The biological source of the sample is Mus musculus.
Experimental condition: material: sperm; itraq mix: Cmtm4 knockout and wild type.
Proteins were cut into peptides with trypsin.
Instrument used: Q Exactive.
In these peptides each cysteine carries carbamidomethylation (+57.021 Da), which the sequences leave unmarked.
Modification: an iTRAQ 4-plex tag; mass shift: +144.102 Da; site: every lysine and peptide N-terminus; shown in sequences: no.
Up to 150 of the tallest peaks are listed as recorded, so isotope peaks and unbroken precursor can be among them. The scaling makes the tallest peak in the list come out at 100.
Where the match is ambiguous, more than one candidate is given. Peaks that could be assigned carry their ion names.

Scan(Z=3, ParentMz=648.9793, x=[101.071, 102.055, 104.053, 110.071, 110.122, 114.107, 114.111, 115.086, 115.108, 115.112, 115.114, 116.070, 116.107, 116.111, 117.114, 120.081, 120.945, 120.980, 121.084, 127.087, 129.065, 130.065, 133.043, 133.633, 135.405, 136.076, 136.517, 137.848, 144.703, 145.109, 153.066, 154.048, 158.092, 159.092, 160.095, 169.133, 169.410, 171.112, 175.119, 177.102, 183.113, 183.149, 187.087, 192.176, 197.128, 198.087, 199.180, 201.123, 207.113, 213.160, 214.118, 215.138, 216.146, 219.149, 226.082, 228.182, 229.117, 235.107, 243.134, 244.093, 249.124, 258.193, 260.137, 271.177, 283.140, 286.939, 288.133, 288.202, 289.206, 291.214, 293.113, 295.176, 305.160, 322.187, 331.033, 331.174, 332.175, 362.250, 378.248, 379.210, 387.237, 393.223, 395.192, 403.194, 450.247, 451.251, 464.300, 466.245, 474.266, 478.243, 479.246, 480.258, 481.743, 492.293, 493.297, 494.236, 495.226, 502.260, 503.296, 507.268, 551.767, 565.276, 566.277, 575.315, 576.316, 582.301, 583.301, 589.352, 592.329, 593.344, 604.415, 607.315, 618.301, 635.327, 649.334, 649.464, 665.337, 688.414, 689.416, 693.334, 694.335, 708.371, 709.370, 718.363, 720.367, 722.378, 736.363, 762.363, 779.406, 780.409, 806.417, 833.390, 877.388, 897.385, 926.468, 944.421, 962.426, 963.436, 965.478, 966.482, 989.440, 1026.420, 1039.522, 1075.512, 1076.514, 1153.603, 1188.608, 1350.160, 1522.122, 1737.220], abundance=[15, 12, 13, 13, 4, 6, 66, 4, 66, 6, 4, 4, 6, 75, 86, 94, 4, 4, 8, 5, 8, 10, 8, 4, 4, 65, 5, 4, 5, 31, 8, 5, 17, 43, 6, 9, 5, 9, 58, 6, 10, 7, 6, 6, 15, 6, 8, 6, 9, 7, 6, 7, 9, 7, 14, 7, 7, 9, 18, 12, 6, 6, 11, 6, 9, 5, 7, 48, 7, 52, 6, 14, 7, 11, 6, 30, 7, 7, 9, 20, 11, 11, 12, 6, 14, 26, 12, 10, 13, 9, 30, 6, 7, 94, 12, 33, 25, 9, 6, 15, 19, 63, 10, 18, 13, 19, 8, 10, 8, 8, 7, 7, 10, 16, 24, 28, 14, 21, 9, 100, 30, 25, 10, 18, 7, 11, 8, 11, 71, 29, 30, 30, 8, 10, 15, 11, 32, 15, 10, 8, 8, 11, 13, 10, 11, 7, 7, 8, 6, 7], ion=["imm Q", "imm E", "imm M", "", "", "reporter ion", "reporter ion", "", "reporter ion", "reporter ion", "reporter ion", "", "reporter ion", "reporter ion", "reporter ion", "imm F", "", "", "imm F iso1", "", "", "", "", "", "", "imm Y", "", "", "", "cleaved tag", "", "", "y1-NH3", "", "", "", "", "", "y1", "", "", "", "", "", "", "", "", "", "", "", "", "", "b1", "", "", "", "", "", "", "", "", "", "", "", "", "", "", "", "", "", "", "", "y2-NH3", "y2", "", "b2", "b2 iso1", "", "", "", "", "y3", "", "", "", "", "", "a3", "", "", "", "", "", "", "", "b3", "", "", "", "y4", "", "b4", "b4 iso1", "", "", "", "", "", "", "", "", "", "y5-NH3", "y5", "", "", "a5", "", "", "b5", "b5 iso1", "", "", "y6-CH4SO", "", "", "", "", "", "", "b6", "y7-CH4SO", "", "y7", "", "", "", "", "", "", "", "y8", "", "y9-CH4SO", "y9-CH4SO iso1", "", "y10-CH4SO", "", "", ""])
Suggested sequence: ADYAQLLEDM(+15.99)QNAFR [very high]
Calculated mass: 1943.9169 Da; Share of listed intensity explained: 45%; Species: Mus musculus